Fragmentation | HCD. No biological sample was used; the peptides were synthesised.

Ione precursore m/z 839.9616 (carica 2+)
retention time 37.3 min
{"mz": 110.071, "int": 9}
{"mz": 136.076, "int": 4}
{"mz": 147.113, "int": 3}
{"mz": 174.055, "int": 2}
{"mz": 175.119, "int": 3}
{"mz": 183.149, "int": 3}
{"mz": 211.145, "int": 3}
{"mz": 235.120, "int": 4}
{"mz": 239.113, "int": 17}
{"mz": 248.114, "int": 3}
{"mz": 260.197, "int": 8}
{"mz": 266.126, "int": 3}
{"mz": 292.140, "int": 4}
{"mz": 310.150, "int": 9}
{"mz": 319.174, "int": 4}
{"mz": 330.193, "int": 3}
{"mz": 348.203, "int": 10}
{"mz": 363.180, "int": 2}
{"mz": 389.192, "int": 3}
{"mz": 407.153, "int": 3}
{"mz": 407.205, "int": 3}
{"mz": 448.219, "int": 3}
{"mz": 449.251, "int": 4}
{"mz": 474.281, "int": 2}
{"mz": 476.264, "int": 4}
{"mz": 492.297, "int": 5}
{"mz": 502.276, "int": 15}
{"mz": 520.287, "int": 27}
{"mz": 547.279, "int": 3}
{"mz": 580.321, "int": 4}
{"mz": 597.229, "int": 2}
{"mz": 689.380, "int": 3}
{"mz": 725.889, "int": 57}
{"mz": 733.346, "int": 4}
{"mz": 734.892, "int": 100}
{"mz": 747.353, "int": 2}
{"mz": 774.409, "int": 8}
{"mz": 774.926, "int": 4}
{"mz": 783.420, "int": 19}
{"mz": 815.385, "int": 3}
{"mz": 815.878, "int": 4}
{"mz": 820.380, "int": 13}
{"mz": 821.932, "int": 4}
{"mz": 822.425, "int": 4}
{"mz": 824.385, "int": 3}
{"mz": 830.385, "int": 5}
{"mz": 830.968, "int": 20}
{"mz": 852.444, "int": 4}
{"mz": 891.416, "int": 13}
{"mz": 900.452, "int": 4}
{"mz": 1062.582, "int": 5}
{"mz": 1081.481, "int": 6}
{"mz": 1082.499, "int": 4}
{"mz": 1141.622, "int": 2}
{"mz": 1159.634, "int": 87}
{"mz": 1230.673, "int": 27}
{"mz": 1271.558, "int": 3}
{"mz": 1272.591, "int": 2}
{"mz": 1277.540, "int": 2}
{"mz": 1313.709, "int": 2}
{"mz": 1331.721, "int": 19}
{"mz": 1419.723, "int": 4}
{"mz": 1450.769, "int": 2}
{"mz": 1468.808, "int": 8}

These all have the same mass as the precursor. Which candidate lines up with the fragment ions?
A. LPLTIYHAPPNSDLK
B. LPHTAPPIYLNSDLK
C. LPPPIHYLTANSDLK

LPHTAPPIYLNSDLK, candidate B. Matched ions (b and y): 7 for A, 16 for B and 7 for C.

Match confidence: very strong, 99%
Marked peaks: 110.071: immonium H | 136.076: immonium Y | 147.113: y1 | 183.149: a2 | 211.145: b2 | 235.120: internal-PH | 239.113: internal-HT | 260.197: y2 | 292.140: internal-HTA-18 | 310.150: internal-HTA | 330.193: b3-18 | 348.203: b3 | 407.205: internal-PHTA | 449.251: b4 | 502.276: b5-18 | 520.287: b5 | 580.321: y10^2+ | 689.380: y6 | 725.889: y13-18^2+ | 734.892: y13^2+ | 774.409: y14-18^2+ | 783.420: y14^2+ | 852.444: y7 | 1062.582: y9 | 1141.622: y10-18 | 1159.634: y10 | 1230.673: y11 | 1313.709: y12-18 | 1331.721: y12 | 1419.723: b13 | 1450.769: y13-18